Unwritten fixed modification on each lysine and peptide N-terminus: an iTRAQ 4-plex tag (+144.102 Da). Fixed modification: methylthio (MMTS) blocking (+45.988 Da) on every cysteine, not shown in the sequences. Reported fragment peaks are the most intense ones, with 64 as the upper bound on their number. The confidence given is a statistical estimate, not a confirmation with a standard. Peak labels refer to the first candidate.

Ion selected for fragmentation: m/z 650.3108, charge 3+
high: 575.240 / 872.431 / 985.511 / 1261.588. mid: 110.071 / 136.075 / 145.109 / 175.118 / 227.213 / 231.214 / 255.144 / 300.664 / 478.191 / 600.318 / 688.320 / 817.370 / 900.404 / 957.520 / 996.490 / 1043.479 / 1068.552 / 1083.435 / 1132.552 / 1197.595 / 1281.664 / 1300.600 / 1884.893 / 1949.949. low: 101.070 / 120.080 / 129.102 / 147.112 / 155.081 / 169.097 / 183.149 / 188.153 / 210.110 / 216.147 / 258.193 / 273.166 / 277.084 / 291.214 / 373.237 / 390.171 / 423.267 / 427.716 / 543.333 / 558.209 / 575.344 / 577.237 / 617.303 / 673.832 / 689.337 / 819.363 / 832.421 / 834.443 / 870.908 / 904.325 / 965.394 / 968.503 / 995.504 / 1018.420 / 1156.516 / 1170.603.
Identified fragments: 175.118 y1 +R, 478.191 y4 +GCP, 575.240 y5 +P, 688.320 y6 +L, 817.370 y7 +E, 600.318 b4, 300.664 b4(2+), 872.431 b7 +QSG, 985.511 b8 +L, 1132.552 b9 +M[Oxidation], 1261.588 b10 +E, 255.144 y2-NH3, 558.209 y5-NH3, 900.404 y8-CH4SO, 427.716 b7-H2O(2+), 1068.552 b9-CH4SO, 1197.595 b10-CH4SO, 957.520 a8, 155.081 internal PG, 277.084 internal M[Oxidation]E, 101.070 imm(Q), 145.109 cleaved tag
Interpretation: SRPDQSGLM[Oxidation]ELPGCPR (near certain, 99%)
Mods: oxidation on M9
Share of listed intensity explained: 63%
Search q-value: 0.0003
Observed mass: 1947.911 Da

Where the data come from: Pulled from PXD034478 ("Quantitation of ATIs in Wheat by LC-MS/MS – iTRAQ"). Species in the dataset: Triticum aestivum and Triticum turgidum subsp. durum. The sample: material: wholemeal flour (grain); extract: total extractable protein (50% 1-propanol, Tris-HCl, DTT), tryptic peptides; itraq mix: control cultivar (114, 116) and ATI-silenced line (115, 117). Enzymatic digestion was performed using trypsin. Note that the instrument was Q Exactive HF.